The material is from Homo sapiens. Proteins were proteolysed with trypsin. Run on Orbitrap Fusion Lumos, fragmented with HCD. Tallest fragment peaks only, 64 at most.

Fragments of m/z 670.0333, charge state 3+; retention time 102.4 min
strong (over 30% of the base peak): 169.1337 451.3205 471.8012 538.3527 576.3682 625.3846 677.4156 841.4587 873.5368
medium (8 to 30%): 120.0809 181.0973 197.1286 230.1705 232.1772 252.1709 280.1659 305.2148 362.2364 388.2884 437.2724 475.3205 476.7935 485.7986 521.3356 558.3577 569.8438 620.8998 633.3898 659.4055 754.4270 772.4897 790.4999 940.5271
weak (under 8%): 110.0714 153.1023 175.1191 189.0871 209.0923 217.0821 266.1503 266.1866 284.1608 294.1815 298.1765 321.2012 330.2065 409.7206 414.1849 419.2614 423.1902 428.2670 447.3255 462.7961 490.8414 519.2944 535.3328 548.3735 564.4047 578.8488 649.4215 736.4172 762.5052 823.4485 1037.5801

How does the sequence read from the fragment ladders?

Charge 3+ and m/z 670.0333 put the neutral mass of the precursor at 2007.078 Da.

The y ladder begins at 19.018 (water plus a proton) and is read from the C-terminus:
y1 451.3205: +432.3027 = K(+304.21)
y2 538.3527: +87.0322 = S
y3 625.3846: +87.0319 = S
y4 754.4270: +129.0424 = E
y5 841.4587: +87.0317 = S
y6 940.5271: +99.0684 = V
y7 1037.5801: +97.0530 = P
Remaining mass between the last y ion and MH+: 970.51 = an unread stretch

Here is the b series, read from the N-terminus and starting from a proton (1.007):
b1 362.2364: +361.2291 = G with the terminal +304.21
b2 475.3205: +113.0841 = L/I
b3 576.3682: +101.0477 = T
b4 677.4156: +101.0474 = T
b5 790.4999: +113.0843 = L/I

Across the two ladders, b 790.4999 to the complement of y 1037.5801: 181.01 = T(+79.97)

Match: [+304.2071]-GLTTLT[+79.9663]PVSESSK[+304.2071], calculated mass 2007.079 Da. The steps do not tell L from I, so the letters chosen there are not shown by the ladders.

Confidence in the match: 99%
Explained peaks: internal PV-CO (169.1337), internal SE-CO (189.0871), internal PV (197.1286), internal SE (217.0821), internal PVS-H2O (266.1503), internal PVS (284.1608), intact tag (305.2148), b1 (362.2364), a2 (447.3255), y1 (451.3205), b2 (475.3205), y7²⁺ (519.2944), y2 (538.3527), a3 (548.3735), b3-H2O (558.3577), b3 (576.3682), y3 (625.3846), a4 (649.4215), b4-H2O (659.4055), b4 (677.4156), y4-H2O (736.4172), y4 (754.4270), a5 (762.5052), b5-H2O (772.4897), b5 (790.4999), y5-H2O (823.4485), y5 (841.4587), b6-H3PO4 (873.5368), y6 (940.5271), y7 (1037.5801)